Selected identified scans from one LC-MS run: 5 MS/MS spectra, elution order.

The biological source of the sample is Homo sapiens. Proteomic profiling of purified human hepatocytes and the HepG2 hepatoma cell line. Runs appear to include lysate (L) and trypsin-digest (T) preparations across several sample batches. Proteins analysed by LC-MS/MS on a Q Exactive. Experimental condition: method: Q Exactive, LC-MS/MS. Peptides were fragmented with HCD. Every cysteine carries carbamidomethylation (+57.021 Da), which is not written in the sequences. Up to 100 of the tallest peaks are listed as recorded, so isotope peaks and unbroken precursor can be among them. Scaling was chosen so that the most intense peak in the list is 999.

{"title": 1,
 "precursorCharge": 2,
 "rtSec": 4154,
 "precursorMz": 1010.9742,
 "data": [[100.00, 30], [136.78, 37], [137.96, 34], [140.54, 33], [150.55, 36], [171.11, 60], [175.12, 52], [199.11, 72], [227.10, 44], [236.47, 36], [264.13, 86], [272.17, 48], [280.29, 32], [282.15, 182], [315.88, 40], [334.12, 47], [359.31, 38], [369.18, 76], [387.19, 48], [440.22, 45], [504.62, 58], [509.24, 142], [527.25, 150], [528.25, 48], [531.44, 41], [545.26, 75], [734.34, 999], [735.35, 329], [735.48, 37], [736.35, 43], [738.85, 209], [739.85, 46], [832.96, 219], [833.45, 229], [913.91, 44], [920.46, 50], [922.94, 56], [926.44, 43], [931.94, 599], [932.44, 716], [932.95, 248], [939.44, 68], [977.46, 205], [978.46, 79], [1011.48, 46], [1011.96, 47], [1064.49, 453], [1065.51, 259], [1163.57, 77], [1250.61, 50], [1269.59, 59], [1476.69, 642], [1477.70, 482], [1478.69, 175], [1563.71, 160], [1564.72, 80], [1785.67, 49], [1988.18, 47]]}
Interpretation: SAPTTSPESVSGSVPSSGSSGR (prob. 90%)
Chemical formula: C80H133N25O36
Source protein: UV excision repair protein RAD23 homolog A (RAD23A, P54725)
Protein positions: 128-149
Species: Homo sapiens
Neutral mass: 2019.934 Da
Order not fixed by the main ion series: S1-A2, P3-T5, P7-E8, S13-V14, P15-G21
Peak labels: 734.34 y8; 932.44 y20(2+)+i; 1476.69 y16; 931.94 y20(2+); 1477.70 y16+i; 1064.49 y12; 735.35 y8+i; 932.95 y20(2+)+2i; 738.85 y16(2+); 977.46 y11; 1478.69 y16+2i; 1563.71 y17; 527.25 b6-H2O; 1564.72 y17+i; 978.46 y11+i; 1163.57 y13; 545.26 b6; 199.11 internal PT; 939.44 b10-H2O; 171.11 internal PT-CO; 1269.59 b14-H2O; 922.94 y20-H2O(2+); 175.12 y1; 920.46 y10; 1250.61 y14; 528.25 b6-H2O+i; 440.22 b5-H2O; 227.10 internal PE; 736.35 y8+2i

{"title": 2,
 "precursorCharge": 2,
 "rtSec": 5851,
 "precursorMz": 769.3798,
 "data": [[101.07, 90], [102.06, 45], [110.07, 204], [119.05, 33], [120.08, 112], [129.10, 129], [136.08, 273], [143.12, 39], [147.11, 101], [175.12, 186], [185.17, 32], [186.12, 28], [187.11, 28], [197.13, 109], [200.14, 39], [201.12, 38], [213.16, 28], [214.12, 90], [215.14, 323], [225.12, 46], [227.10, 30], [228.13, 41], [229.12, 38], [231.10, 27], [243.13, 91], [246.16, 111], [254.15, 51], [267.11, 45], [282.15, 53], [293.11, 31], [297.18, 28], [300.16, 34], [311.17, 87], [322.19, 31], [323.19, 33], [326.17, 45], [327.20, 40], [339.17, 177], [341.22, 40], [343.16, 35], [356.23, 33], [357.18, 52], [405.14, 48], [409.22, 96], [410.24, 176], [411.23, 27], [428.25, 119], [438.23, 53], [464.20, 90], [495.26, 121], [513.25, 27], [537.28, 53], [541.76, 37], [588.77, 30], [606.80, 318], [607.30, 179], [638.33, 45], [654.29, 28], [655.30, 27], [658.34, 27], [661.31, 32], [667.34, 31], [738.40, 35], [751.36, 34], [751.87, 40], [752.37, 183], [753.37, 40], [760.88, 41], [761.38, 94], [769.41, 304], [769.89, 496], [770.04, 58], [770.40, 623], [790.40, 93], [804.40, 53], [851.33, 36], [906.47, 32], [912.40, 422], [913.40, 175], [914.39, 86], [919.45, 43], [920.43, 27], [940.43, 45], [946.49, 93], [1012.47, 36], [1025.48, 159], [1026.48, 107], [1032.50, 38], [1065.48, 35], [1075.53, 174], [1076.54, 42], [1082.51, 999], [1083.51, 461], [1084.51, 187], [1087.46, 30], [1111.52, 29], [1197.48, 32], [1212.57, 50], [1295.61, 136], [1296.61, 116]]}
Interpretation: ELGGVGLCNTQYAR (prob. 90%)
Chemical formula: C64H104N20O22S
Source protein: Very long-chain specific acyl-CoA dehydrogenase, mitochondrial (ACADVL, P49748)
Protein positions: 149-162
Species: Homo sapiens
Neutral mass: 1536.745 Da
Order not fixed by the main ion series: E1-L2
Peak labels: 1082.51 y9; 1083.51 y9+i; 912.40 y7; 215.14 a2; 136.08 imm(Y); 1084.51 y9+2i; 175.12 y1; 752.37 y6; 339.17 b4-H2O; 913.40 y7+i; 1025.48 y8; 1295.61 y12; 495.26 b6-H2O; 1296.61 y12+i; 246.16 y2; 1026.48 y8+i; 409.22 y3; 243.13 b2; 101.07 imm(Q); 214.12 internal GGV; 537.28 y4; 282.15 b3-H2O; 438.23 b5-H2O; 357.18 b4; 225.12 b2-H2O; 102.06 a1; 638.33 y5; 760.88 precursor-NH3(2+); 228.13 internal LGG; 327.20 internal LGGV; 753.37 y6+i; 541.76 y9(2+); 1065.48 y9-NH3; 300.16 b3; 1111.52 b11-H2O; 513.25 y8(2+)

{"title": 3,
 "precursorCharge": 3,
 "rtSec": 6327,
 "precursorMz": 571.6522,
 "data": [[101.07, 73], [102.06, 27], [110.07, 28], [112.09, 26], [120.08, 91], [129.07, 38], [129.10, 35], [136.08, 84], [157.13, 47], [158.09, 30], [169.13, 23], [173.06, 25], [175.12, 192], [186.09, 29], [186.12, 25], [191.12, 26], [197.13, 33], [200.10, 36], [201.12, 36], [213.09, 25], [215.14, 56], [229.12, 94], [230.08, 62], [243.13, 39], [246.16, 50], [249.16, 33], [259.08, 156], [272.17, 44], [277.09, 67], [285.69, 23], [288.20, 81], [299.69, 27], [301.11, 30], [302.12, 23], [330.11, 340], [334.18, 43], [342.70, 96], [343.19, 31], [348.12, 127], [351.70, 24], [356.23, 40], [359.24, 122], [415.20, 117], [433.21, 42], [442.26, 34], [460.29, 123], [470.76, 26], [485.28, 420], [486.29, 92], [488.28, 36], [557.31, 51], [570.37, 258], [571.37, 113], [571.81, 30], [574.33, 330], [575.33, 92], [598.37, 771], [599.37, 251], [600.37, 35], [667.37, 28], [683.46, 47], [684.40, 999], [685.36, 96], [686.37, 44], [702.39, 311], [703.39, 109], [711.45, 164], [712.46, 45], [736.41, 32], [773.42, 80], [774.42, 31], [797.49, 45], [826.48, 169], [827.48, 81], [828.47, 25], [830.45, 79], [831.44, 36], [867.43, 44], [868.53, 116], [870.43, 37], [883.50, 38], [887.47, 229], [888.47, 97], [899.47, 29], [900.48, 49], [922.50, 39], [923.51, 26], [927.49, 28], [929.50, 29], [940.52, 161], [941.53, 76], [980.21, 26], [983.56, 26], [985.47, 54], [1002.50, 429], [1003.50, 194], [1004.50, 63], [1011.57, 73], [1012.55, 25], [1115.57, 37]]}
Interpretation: RLTNILDGGAQNTALR (prob. 99%)
Chemical formula: C71H125N25O24
Source protein: Peroxisomal acyl-coenzyme A oxidase 2 (ACOX2, Q99424)
Protein positions: 35-50
Species: Homo sapiens
Neutral mass: 1711.935 Da
Order not fixed by the main ion series: R1-T3
Peak labels: 598.37 b5; 1002.50 y10; 485.28 b4; 574.33 y5; 702.39 y6; 570.37 a5; 599.37 b5+i; 887.47 y9; 1003.50 y10+i; 175.12 y1; 826.48 b7; 711.45 b6; 940.52 b9; 460.29 y4; 359.24 y3; 571.37 a5+i; 703.39 y6+i; 888.47 y9+i; 685.36 y6-NH3; 229.12 internal LD; 486.29 b4+i; 575.33 y5+i; 827.48 b7+i; 288.20 y2; 773.42 y7; 830.45 y8; 941.53 b9+i; 101.07 imm(Q); 1011.57 b10; 1004.50 y10+2i; 230.08 internal DGG; 215.14 internal LT; 985.47 y10-NH3; 557.31 y5-NH3; 683.46 a6; 712.46 b6+i; 686.37 y6-NH3+i; 356.23 b6(2+); 922.50 b9-H2O; 129.07 internal GA; 883.50 b8; 1115.57 y11; 200.10 internal AQ; 201.12 internal LD-CO; 600.37 b5+2i; 442.26 b8(2+); 197.13 internal LT-H2O; 774.42 y7+i; 301.11 internal DGGA; 158.09 y1-NH3; 186.09 internal GGA; 299.69 b5(2+); 112.09 imm(R-NH3); 470.76 b9(2+); 923.51 b9-H2O+i; 983.56 a10; 186.12 b3(2+); 173.06 internal DG; 351.70 y6(2+)

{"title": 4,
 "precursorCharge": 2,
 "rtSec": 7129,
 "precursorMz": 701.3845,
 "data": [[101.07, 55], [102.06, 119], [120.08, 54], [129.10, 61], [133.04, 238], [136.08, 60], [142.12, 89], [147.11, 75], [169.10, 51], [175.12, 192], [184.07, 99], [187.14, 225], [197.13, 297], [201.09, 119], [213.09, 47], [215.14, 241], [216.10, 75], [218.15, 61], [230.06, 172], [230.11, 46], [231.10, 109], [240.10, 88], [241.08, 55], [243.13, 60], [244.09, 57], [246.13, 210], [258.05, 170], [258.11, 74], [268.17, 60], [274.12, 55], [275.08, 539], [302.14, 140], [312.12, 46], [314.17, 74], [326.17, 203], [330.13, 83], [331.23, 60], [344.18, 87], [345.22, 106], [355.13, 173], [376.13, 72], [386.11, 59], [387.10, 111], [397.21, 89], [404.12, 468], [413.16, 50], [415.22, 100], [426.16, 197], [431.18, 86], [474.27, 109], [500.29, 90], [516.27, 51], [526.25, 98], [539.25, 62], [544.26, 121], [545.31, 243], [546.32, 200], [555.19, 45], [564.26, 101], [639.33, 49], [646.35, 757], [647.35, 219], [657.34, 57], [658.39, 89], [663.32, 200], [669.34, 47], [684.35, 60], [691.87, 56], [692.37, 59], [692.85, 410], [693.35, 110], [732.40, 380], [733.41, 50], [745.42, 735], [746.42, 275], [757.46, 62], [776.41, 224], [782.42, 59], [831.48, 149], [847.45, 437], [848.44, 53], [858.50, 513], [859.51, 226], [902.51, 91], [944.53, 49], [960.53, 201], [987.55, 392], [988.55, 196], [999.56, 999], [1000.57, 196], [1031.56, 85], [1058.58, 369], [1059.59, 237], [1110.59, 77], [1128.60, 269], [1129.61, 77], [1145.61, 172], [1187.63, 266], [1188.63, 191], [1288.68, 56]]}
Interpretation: LTEAELVTAEAVR (prob. 99%)
Chemical formula: C60H104N16O22
Source protein: Cytosolic 10-formyltetrahydrofolate dehydrogenase (ALDH1L1, O75891)
Protein positions: 316-328
Species: Homo sapiens
Neutral mass: 1400.754 Da
Order not fixed by the main ion series: A11-V12
Peak labels: 646.35 y6; 745.42 y7; 858.50 y8; 987.55 y9; 1058.58 y10; 197.13 b2-H2O; 746.42 y7+i; 1187.63 y11; 545.31 y5; 215.14 b2; 1059.59 y10+i; 859.51 y8+i; 187.14 a2; 647.35 y6+i; 326.17 b3-H2O; 988.55 y9+i; 175.12 y1; 1188.63 y11+i; 302.14 internal TEA; 544.26 b5; 102.06 imm(E); 474.27 y4; 345.22 y3; 415.22 b4; 526.25 b5-H2O; 397.21 b4-H2O; 344.18 b3; 431.18 internal TEAE; 330.13 internal EAE; 314.17 internal AEL; 657.34 b6; 1288.68 y12; 516.27 a5; 639.33 b6-H2O; 312.12 internal EAE-H2O
Probably mixed in: QENALAIVNSGMR, charge 2, m/z 701.86; its peaks: 258.11 b2; 564.26 y5; 663.32 y6; 776.41 y7; 847.45 y8; 960.53 y9; 1145.61 y11

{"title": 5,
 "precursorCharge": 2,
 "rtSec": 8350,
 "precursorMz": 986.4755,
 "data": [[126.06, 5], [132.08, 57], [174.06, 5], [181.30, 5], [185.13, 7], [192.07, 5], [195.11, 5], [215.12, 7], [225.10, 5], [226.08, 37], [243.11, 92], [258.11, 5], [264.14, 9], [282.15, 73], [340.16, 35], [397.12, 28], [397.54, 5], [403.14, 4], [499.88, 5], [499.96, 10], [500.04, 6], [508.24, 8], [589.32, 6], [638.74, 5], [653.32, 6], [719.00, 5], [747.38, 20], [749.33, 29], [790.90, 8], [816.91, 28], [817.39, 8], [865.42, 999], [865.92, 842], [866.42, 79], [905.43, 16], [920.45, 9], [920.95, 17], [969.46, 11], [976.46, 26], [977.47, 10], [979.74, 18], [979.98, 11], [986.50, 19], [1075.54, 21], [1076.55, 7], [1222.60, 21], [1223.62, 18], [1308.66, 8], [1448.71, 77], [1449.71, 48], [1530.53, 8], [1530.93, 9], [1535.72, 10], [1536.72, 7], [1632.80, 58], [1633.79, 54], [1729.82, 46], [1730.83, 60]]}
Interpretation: NQPPSPEFVARPVGVCSM (prob. 99%)
Chemical formula: C85H134N24O26S2
Source protein: Guanidino acid hydrolase, mitochondrial (AGMAT, Q9BSE5)
Protein positions: 42-59
Species: Homo sapiens
Neutral mass: 1970.936 Da
Order not fixed by the main ion series: N1-Q2, P6-E7, P12-V15, C16-M18
Peak labels: 865.42 y16(2+); 865.92 y16(2+)+i; 243.11 b2; 866.42 y16(2+)+2i; 1448.71 y13; 282.15 internal PPS; 1730.83 y16+i; 1632.80 y15; 1633.79 y15+i; 1449.71 y13+i; 1729.82 y16; 226.08 b2-NH3; 340.16 b3; 749.33 y7; 816.91 y15(2+); 397.12 y3; 976.46 y9; 1075.54 y10; 1222.60 y11; 1223.62 b11; 920.95 y17-NH3(2+); 905.43 y8; 1535.72 y14; 977.47 y9+i; 264.14 internal PPS-H2O; 920.45 y17-H2O(2+); 508.24 internal PPSPE; 1536.72 y14+i; 215.12 a2; 195.11 internal PP; 225.10 b2-H2O